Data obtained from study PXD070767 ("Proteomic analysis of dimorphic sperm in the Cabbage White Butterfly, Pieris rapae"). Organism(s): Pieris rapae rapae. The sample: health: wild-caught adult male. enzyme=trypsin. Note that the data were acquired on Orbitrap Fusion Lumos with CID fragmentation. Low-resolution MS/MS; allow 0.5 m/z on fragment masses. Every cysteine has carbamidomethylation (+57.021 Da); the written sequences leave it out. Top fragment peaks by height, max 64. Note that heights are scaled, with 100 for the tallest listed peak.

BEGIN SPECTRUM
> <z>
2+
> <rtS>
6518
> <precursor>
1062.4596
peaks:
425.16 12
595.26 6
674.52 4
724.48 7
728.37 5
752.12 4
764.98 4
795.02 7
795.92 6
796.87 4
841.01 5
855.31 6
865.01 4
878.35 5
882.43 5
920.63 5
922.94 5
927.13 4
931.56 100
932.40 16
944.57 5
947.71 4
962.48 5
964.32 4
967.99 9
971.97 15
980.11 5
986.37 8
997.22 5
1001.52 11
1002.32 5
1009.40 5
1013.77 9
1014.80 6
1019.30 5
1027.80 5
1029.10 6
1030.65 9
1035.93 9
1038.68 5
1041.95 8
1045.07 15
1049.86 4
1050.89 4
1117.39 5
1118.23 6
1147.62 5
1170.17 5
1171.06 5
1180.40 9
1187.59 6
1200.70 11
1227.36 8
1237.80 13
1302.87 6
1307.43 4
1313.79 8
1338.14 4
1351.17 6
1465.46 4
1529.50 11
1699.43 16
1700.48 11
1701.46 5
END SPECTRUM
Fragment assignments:
- 425.16: y3
- 595.26: y5
- 855.31: y7
- 1187.59: y10
- 1465.46: y12
- 931.56: y16^2
- 1529.50: b13
- 1699.43: b15
- 971.97: b17^2
- 1700.48: b15 isotope
Ranking:
1) FDPQGNFMANFMEAVKDY (confidence 99%)
Modifications: none
Theoretical neutral mass: 2122.9128 Da
Mass error: -3.9 ppm
Explained intensity: 35%
Backbone bonds with an ion: 7 of 17
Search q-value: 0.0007